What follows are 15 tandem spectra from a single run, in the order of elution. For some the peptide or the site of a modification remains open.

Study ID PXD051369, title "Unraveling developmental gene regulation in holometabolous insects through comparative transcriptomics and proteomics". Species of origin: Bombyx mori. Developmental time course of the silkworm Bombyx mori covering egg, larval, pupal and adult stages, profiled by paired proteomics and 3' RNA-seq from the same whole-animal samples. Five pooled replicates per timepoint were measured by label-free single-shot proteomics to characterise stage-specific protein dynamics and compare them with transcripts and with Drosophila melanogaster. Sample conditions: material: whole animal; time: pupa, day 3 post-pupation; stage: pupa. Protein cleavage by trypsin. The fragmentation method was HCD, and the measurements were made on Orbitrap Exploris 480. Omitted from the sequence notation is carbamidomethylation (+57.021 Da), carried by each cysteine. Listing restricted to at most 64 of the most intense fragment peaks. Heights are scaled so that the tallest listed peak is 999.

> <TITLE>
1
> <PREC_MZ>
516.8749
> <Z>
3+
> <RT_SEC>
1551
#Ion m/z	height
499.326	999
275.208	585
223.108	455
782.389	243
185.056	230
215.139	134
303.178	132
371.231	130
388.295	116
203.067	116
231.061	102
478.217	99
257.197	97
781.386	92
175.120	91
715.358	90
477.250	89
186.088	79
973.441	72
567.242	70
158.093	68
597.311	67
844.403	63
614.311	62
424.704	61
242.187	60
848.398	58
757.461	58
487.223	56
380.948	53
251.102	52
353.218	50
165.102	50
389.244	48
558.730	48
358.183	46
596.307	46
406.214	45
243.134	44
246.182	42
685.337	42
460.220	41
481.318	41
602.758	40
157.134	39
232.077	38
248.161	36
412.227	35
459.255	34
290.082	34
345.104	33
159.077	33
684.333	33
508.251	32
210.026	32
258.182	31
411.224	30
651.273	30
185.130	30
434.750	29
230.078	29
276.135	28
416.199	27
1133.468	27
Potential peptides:
  DDNACEETHACVK - 0.99
Mods: only the fixed ones; Matched intensity: 20%; Backbone bonds with an ion: 10 of 12; Source protein: Dumpy (692894, A0A8R2QU45); Species: Bombyx mori
Fragment assignments:
ion	m/z
a2	203.07
b2	231.06
y8-H2O²⁺	478.22
y6	715.36
y4	477.25
y8	973.44
y9²⁺	567.24
y7	844.40
y5	614.31
y8²⁺	487.22
y9-NH3²⁺	558.73
y6²⁺	358.18
y3	406.21
y2	246.18
y4-NH3	460.22
y10²⁺	602.76
b3	345.10
y11-NH3²⁺	651.27
y9	1133.47

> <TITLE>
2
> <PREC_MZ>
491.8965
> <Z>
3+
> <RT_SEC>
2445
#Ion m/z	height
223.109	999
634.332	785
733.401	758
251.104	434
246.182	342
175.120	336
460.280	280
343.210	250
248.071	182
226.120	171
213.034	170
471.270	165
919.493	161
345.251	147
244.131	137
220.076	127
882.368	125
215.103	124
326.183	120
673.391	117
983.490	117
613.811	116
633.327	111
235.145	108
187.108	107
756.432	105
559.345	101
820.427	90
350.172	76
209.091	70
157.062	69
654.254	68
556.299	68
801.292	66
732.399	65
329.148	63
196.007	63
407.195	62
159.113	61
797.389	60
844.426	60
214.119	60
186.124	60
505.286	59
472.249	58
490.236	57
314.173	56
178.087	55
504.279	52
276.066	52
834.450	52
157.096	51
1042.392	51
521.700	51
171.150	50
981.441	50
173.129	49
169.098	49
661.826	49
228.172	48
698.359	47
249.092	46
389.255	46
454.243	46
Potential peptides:
  SCDKYM[+15.9949]NVDVVK - 0.99
Mods: oxidation on M6; Matched intensity: 27%; Backbone bonds with an ion: 9 of 11
Fragment assignments:
ion	m/z
y2	246.18
y4	460.28
b2	248.07
y8-CH4SO	919.49
y3	345.25
a2	220.08
y6	673.39
y8	983.49
y10²⁺	613.81
y7-CH4SO	756.43
y5	559.35
y7	820.43
b5	654.25
y9²⁺	556.30
b6	801.29
NVD internal	329.15
DKY internal	407.20
VDV internal	314.17
y3²⁺	173.13
y2-H2O	228.17

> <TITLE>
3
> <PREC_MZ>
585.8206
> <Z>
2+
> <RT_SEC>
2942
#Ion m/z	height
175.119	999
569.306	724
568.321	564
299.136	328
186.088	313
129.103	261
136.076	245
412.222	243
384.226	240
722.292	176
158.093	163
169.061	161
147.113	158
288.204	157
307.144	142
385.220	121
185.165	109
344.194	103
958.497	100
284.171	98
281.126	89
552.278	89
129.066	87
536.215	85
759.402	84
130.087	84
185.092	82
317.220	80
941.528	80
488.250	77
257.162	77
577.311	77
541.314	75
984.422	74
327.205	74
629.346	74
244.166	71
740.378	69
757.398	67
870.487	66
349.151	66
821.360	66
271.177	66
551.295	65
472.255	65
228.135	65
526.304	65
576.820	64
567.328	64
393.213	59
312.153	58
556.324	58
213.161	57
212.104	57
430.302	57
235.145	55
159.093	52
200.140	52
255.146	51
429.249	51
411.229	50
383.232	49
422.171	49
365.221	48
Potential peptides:
  QTALQMTLHK - 0.90
Mods: none; Matched intensity: 14%; Backbone bonds with an ion: 6 of 9
Fragment assignments:
ion	m/z
y1-H2O	129.10
y1	147.11
y2	284.17
y1-NH3	130.09
y8	941.53
prec-NH3²⁺	577.31
y5	629.35
y6-NH3	740.38
y6	757.40
y7	870.49
prec-H2O²⁺	576.82
b2-H2O	212.10

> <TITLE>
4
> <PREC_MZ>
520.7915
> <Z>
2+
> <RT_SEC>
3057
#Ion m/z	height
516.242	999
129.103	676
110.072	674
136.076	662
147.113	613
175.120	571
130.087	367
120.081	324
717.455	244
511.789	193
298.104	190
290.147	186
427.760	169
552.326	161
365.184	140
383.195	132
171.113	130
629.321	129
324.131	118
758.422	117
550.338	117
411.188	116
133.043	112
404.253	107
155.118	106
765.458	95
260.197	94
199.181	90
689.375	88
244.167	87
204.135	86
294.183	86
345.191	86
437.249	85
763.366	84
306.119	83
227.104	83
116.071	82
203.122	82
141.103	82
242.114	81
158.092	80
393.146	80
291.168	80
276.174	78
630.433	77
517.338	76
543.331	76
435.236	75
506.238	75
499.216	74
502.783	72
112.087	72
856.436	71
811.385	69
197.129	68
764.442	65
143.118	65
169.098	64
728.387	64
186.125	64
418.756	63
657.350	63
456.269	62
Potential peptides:
  EGHSLLSGIK - 0.99
Mods: none; Matched intensity: 36%; Backbone bonds with an ion: 7 of 9
Fragment assignments:
ion	m/z
y1-H2O	129.10
Imm-H	110.07
y1	147.11
y1-NH3	130.09
y7	717.46
prec-H2O²⁺	511.79
y8²⁺	427.76
b3	324.13
y4	404.25
y2	260.20
b8-H2O	763.37
b3-H2O	306.12
b4-H2O	393.15
y5	517.34
b5-H2O	506.24
y8-H2O²⁺	418.76
y9²⁺	456.27

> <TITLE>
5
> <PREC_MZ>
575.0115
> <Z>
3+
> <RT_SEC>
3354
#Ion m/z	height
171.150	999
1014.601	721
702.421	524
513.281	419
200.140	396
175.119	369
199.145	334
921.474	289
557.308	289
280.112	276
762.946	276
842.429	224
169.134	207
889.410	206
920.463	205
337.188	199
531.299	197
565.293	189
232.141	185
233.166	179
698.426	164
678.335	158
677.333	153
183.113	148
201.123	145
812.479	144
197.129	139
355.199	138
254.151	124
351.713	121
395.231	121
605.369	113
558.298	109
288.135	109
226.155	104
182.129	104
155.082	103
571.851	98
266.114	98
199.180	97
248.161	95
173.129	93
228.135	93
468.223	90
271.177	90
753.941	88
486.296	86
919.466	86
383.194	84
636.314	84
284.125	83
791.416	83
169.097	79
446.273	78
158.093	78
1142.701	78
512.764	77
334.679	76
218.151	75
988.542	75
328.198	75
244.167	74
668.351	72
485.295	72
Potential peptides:
  VVEGPVKPSKPPIFTK - 0.99
Mods: none; Matched intensity: 38%; Backbone bonds with an ion: 9 of 15; Source protein: KETTIN (Bmkettin, Q8T103); Species: Bombyx mori
Fragment assignments:
ion	m/z
a2	171.15
y9	1014.60
y6	702.42
b2	199.15
y14²⁺	762.95
y13²⁺	698.43
y15²⁺	812.48
GPV internal	254.15
y6²⁺	351.71
y3	395.23
y5	605.37
y10²⁺	571.85
EGP-H2O internal	266.11
y2	248.16
y14-H2O²⁺	753.94
VEGP internal	383.19
EGP internal	284.13
y10	1142.70

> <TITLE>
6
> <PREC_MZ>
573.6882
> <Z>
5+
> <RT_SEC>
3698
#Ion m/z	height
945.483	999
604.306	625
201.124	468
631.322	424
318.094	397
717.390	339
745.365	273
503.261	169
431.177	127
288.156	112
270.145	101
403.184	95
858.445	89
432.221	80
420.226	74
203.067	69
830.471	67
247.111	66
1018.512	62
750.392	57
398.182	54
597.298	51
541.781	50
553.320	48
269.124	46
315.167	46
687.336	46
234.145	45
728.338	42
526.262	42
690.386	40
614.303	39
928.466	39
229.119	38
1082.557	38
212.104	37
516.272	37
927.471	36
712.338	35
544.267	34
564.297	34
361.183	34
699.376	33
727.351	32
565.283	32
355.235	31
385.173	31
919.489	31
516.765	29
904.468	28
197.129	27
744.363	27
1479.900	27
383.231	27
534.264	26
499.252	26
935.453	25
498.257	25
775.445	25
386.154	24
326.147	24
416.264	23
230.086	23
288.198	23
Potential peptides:
  VM[+15.9949]PVPHYGVPGNINYQYTQHHQIR - 0.90
Mods: oxidation on M2; Matched intensity: 8%; Backbone bonds with an ion: 10 of 23
Fragment assignments:
ion	m/z
b2	247.11
y9-NH3²⁺	597.30
y8²⁺	541.78
y4	553.32
y10²⁺	687.34
y5	690.39
y8	1082.56
y7	919.49
y11²⁺	744.36
y12³⁺	534.26
b3-H2O	326.15
y3	416.26
y2	288.20
Another precursor seems to contribute: SDDLLTAAADR (2+, m/z 574.28): b2 203.07, b3 318.09, y3 361.18, b4 431.18, y4 432.22, y5 503.26, b5 544.27, y6 604.31, y7 717.39, y8 830.47

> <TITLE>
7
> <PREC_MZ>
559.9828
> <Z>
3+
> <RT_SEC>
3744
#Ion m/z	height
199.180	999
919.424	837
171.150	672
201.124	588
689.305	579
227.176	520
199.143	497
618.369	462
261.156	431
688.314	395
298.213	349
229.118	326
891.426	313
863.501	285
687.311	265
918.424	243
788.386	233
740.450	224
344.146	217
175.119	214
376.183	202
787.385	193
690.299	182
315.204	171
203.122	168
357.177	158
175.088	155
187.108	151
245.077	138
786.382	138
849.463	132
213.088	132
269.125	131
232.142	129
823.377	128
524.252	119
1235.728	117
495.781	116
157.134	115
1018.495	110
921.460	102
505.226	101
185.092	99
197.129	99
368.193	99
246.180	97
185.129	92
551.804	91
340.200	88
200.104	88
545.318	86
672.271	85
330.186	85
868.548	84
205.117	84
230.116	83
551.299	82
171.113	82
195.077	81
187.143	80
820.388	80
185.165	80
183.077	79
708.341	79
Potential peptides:
  VEDVPGNVKPHFLVK - 0.90
Mods: none; Matched intensity: 16%; Backbone bonds with an ion: 6 of 14; Source protein: Uncharacterized protein (A0A8R2AM72); Species: Bombyx mori
Fragment assignments:
ion	m/z
a2	201.12
y11²⁺	618.37
b2	229.12
y6	740.45
b3	344.15
y11	1235.73
b9-NH3	921.46
y2	246.18
y7	868.55

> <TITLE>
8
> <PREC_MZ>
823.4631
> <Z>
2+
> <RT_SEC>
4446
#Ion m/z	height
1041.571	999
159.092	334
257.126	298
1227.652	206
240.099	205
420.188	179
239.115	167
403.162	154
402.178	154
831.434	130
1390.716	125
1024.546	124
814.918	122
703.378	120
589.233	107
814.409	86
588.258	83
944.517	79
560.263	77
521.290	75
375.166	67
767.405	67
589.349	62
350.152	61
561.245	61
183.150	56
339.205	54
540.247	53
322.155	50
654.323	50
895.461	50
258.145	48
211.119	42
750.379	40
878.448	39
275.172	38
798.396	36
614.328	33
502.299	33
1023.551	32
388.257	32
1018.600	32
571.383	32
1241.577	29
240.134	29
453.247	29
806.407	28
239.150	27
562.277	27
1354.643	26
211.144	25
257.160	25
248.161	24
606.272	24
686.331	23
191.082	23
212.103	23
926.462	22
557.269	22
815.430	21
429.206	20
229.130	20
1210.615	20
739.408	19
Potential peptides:
  QKELEGIYNPIITK - 0.90
Mods: none; Matched intensity: 3%; Backbone bonds with an ion: 4 of 13; Source protein: Heat shock 70 kDa protein cognate 4 (BmHSC70-4, Q8N0P2); Species: Bombyx mori
Fragment assignments:
ion	m/z
y9	1018.60
y5	571.38
b2-NH3	240.13
b2-H2O	239.15
b2	257.16
y2	248.16
Another precursor seems to contribute: QQYWPIQNSNLQK (2+, m/z 823.92): b2 257.13, y2 275.17, y3 388.26, b3 420.19, y4 502.30, y6 703.38, y7 831.43, y8 944.52, y9 1041.57, y10 1227.65, y11 1390.72

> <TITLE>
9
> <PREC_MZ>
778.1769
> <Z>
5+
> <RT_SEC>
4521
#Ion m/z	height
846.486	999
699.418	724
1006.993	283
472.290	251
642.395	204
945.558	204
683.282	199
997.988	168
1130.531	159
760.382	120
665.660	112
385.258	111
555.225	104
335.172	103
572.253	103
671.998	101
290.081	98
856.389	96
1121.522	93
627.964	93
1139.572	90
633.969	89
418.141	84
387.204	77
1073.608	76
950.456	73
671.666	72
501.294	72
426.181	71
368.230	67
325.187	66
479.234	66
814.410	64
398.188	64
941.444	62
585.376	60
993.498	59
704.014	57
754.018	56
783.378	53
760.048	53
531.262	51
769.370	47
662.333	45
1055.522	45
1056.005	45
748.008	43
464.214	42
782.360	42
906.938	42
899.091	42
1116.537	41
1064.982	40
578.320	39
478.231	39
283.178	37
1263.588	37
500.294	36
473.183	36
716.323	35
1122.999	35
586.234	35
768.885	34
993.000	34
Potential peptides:
  SCPQVQAPEHSHHQLHDASLPPACEQVFGGISPLR - 0.90
Mods: only the fixed ones; Matched intensity: 58%; Backbone bonds with an ion: 12 of 34
Fragment assignments:
ion	m/z
y8	846.49
y7	699.42
y4	472.29
y6	642.40
y9	945.56
b6-NH3	683.28
b20²⁺	1130.53
y3	385.26
b5-NH3	555.23
b5	572.25
CE internal	290.08
b20-H2O²⁺	1121.52
CEQ internal	418.14
y10	1073.61
PPAC internal	426.18
y3-NH3	368.23
PQV internal	325.19
y5	585.38
b20³⁺	754.02
b19-H2O²⁺	1064.98
b4	473.18
b19³⁺	716.32
PACEQ internal	586.23

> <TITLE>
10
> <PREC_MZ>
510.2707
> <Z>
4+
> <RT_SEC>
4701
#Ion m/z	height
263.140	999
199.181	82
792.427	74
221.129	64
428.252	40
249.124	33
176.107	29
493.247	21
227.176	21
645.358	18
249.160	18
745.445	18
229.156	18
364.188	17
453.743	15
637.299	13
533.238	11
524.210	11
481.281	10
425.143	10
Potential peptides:
  VDGHDLPTELPSHLVPPSK - 0.60
  other - 0.40
Fragment assignments:
ion	m/z
y4	428.25
b6	637.30
b5	524.21
y9²⁺	481.28

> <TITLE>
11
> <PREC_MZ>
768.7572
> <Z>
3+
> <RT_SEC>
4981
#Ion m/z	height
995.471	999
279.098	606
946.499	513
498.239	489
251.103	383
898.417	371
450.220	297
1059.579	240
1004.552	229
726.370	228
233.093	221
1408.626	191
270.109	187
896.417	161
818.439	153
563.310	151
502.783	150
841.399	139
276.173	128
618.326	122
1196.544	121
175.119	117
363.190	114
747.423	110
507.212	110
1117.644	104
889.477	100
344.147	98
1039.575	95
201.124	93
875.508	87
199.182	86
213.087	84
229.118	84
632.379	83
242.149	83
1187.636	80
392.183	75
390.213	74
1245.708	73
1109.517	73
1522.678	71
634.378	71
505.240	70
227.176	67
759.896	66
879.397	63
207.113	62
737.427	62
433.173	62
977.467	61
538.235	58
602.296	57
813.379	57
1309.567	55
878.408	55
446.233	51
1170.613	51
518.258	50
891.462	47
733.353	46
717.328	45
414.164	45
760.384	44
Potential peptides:
  LLQAHALQELQLGAADESLKR - 0.90
Mods: none; Matched intensity: 25%; Backbone bonds with an ion: 11 of 20
Fragment assignments:
ion	m/z
y9	946.50
y10	1059.58
b9	1004.55
y7	818.44
b9²⁺	502.78
y1	175.12
b10	1117.64
y8	889.48
b8	875.51
a2	199.18
y5	632.38
LGA internal	242.15
y11	1187.64
b11	1245.71
b6	634.38
b2	227.18
y11-NH3	1170.61
Another precursor seems to contribute: YDLDFKNPDSNPGDYLSSEK (3+, m/z 768.68): b2 279.10, y3 363.19, b3 392.18, y4 450.22, b4 507.21, y6 726.37, y7 841.40, b7 896.42, y8 898.42, y9 995.47, y10 1109.52, y11 1196.54, b11 1309.57, y13 1408.63, y14 1522.68

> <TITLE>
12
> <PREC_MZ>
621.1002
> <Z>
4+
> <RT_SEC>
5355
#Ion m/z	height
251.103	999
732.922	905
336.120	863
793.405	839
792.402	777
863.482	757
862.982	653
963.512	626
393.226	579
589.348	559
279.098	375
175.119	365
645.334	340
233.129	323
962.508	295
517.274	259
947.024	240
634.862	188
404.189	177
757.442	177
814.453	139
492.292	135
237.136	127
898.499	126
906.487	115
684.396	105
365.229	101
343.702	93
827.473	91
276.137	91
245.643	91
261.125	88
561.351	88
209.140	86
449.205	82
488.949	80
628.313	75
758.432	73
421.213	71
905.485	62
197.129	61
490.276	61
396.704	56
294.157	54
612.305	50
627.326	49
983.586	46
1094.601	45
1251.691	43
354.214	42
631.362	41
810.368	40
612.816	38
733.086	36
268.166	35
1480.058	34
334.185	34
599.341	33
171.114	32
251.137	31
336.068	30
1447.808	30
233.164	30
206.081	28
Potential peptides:
  HVGVPVPAPYPVAVDRPVPYPVR - 0.99
Mods: none; Matched intensity: 52%; Backbone bonds with an ion: 16 of 22
Fragment assignments:
ion	m/z
y13²⁺	732.92
y15²⁺ 13C	863.48
y15²⁺	862.98
b4	393.23
b6	589.35
y1	175.12
PY-CO internal	233.13
y4-NH3	517.27
y17²⁺	947.02
y11²⁺	634.86
b8	757.44
y14²⁺	814.45
y8²⁺	492.29
b2	237.14
y16²⁺	898.50
y12²⁺	684.40
a4	365.23
b7²⁺	343.70
y7	827.47
b5²⁺	245.64
PY internal	261.13
a6	561.35
a2	209.14
y13³⁺	488.95
VP internal	197.13
b5	490.28
b3	294.16
y8	983.59
y11-NH3	1251.69
y3-NH3	354.21
y5	631.36
VPA internal	268.17
y10²⁺	599.34
VA internal	171.11
y13-NH3	1447.81
Another precursor seems to contribute: DYGLFQINDR (2+, m/z 620.80): b2 279.10, b3 336.12, y3 404.19, b4 449.21, y5 645.33, y6 792.40, y7 905.49, y8 962.51

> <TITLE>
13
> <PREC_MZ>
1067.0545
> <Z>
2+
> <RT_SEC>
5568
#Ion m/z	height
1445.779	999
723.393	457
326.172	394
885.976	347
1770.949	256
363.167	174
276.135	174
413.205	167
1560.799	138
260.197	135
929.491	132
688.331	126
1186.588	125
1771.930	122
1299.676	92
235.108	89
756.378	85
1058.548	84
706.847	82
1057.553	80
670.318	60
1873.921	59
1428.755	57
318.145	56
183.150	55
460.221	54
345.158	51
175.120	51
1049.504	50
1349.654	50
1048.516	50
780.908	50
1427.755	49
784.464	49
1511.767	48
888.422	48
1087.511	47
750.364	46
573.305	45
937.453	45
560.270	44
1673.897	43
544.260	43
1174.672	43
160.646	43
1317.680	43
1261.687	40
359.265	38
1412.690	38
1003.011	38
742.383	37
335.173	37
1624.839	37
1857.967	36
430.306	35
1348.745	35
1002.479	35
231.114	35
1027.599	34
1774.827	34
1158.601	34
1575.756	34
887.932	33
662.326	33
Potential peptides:
  GAFSPLDPSSFSRPEQAVIK - 0.99
Mods: none; Matched intensity: 77%; Backbone bonds with an ion: 15 of 19; Source protein: Peptidase M1 leukotriene A4 hydrolase/aminopeptidase C-terminal domain-containing protein (732953, A0A8R2DLU4); Species: Bombyx mori
Fragment assignments:
ion	m/z
y13	1445.78
y13²⁺	723.39
PLD internal	326.17
y16²⁺	885.98
y16	1770.95
b4	363.17
b3	276.14
SPLD internal	413.21
y14	1560.80
y2	260.20
y17²⁺	929.49
b7	688.33
FS internal	235.11
prec-NH3²⁺	1058.55
b7-H2O	670.32
b18	1873.92
y13-NH3	1428.76
b5	460.22
b4-H2O	345.16
b13	1349.65
y14²⁺	780.91
y13-H2O	1427.76
y7	784.46
b6	573.31
b18²⁺	937.45
y15	1673.90
y10	1174.67
y11	1261.69
y3	359.27
y18²⁺	1003.01
a4	335.17
y17	1857.97
y4	430.31
y12	1348.75
y9	1027.60
b17	1774.83
b15	1575.76
b17²⁺	887.93
PSSFSR internal	662.33

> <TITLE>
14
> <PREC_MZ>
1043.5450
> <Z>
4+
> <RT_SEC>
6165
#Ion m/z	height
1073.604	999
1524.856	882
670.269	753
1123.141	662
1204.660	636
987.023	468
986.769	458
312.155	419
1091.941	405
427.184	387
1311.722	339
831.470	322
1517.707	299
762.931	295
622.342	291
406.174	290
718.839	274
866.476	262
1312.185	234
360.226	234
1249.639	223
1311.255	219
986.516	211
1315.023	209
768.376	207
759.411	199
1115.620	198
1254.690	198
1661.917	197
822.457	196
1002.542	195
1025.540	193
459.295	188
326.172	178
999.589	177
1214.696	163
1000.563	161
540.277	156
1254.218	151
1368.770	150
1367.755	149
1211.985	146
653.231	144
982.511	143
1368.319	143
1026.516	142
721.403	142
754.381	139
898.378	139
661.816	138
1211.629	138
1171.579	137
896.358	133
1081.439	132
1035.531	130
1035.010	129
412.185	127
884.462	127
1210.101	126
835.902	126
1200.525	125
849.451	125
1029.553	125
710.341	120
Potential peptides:
  VEPVDDNEPEGQKLNVYVGGGSLIHPNVVLTAAHYVAAAK - 0.90
Mods: none; Matched intensity: 61%; Backbone bonds with an ion: 17 of 39; Source protein: Phenoloxidase-activating factor 2 (SPH1, Q8I9N4); Species: Bombyx mori
Fragment assignments:
ion	m/z
y22²⁺	1073.60
y15	1524.86
PVDDNE internal	670.27
y23²⁺	1123.14
y24²⁺	1204.66
y38⁴⁺ 13C2	987.02
y38⁴⁺ 13C	986.77
PVD internal	312.16
y32³⁺	1091.94
PVDD internal	427.18
y16²⁺	831.47
y15²⁺	762.93
y4	360.23
y36³⁺	1249.64
y38⁴⁺	986.52
y38³⁺	1315.02
y7	759.41
y11	1115.62
y16	1661.92
y16-H2O²⁺	822.46
y10	1002.54
y5	459.30
b3	326.17
y12	1214.70
b5	540.28
y27²⁺	1367.76
b8	898.38
PEGQ internal	412.19
y9-NH3	884.46

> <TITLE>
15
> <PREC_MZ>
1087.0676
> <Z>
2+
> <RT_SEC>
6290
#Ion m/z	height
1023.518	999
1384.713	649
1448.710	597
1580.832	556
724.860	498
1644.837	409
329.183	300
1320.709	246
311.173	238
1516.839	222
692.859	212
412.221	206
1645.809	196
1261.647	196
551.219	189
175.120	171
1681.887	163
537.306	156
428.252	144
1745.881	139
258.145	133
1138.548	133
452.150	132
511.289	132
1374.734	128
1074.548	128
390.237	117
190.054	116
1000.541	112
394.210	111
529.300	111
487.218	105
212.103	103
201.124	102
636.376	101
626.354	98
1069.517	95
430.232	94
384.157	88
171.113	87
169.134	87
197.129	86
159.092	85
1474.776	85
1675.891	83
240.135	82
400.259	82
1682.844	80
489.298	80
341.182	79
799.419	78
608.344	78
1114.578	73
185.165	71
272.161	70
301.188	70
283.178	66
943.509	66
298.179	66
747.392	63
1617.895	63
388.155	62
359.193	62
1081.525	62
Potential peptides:
  VASAVTPVPGGVGPM[+15.9949]TVAM[+15.9949]LMR - 0.40
  VASAVTPVPGGVGPMTVAM[+15.9949]LM[+15.9949]R - 0.25
  VASAVTPVPGGVGPM[+15.9949]TVAMLM[+15.9949]R - 0.25
Fragment assignments, assuming the first:
ion	m/z
y14-CH4SO	1384.71
y14	1448.71
y16-CH4SO	1580.83
y14²⁺	724.86
y16	1644.84
b4	329.18
b4-H2O	311.17
y14-CH4SO²⁺	692.86
y1	175.12
y17-CH4SO	1681.89
b5	428.25
y17	1745.88
b3	258.15
y10	1138.55
b6-H2O	511.29
y10-CH4SO	1074.55
b6	529.30
PGG internal	212.10
b7	626.35
b2	171.11
b3-H2O	240.14
a5	400.26
b7-H2O	608.34
AVT internal	272.16
a4	301.19
VTP internal	298.18
SAVT internal	359.19
y9	1081.53